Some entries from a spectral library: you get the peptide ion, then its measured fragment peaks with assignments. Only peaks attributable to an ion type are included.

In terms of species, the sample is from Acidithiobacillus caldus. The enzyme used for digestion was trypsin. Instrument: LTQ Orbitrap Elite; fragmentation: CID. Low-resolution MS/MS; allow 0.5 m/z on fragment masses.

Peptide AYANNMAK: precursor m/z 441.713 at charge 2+
(135.9,106) <Imm-Y>, (207.0,360) <a_2>, (235.0,222) <b_2>, (306.1,68) <b_3>, (324.8,25) <y_6(2+)>,
(406.1,135) <y_7(2+)>, (432.7,213) <precursor-H2O(2+)>, (463.3,22) <y_4>, (577.2,120) <y_5>, (648.3,1000) <y_6>,
(649.2,120) <y_6 isotope>, (719.2,34) <b_7-NH3>, (736.3,25) <b_7>, (811.4,22) <y_7>
Certainty: near certain

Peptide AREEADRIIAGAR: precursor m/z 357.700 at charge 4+
(175.1,199) <y_1>, (303.2,379) <y_3>, (329.3,235) <a_3>, (374.3,393) <y_4>, (436.2,333) <y_8(2+)>,
(471.2,1000) <b_8(2+)>, (527.7,694) <b_9(2+)>
Certainty: near certain

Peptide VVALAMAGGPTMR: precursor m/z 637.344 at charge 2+
(454.3,186) <b_5>, (504.3,317) <y_4>, (538.3,156) <y_11(2+)>, (561.2,473) <y_5>, (585.4,309) <b_6>,
(587.8,100) <y_12(2+)>, (618.3,1000) <y_6>, (619.3,305) <y_6 isotope>, (628.4,411) <precursor-H2O(2+)>, (656.4,420) <b_7>,
(689.3,278) <y_7>, (713.4,327) <b_8>, (770.4,214) <b_9>, (820.4,270) <y_8>, (891.4,214) <y_9>,
(1099.6,95) <b_12>
Certainty: near certain